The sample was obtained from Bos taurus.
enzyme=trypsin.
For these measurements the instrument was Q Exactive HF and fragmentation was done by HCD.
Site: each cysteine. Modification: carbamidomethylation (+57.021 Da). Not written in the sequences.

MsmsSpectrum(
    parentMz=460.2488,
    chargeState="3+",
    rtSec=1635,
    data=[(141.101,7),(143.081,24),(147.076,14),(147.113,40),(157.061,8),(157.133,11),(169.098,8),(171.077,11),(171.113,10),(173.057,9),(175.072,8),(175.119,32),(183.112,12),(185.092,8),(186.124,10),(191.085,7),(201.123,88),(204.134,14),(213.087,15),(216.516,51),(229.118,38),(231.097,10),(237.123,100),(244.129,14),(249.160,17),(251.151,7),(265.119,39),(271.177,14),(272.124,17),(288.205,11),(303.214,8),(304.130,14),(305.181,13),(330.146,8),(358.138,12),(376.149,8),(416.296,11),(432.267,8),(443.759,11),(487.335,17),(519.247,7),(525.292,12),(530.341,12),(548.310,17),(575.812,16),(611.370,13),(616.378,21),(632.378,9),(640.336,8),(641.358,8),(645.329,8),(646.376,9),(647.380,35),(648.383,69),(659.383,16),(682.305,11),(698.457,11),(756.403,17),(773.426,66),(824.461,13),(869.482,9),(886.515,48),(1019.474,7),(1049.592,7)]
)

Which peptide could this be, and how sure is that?
VETYLNENLRK
Estimated confidence: 0.99

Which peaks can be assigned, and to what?
- y1, 147.113
- a2, 201.123
- b2, 229.118
- y2, 303.214
- int NEN, 358.138
- y3, 416.296
- y7²⁺, 443.759
- y8²⁺, 525.292
- y4, 530.341
- y9²⁺, 575.812
- y10²⁺, 640.336
- y5, 659.383
- y6-NH3, 756.403
- y6, 773.426
- y7-NH3, 869.482
- y7, 886.515

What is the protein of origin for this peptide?
Structural maintenance of chromosomes protein 3 (SMC3, O97594), residues 828 to 838.

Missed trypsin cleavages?
1; cleavage was missed after R10.

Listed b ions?
b2.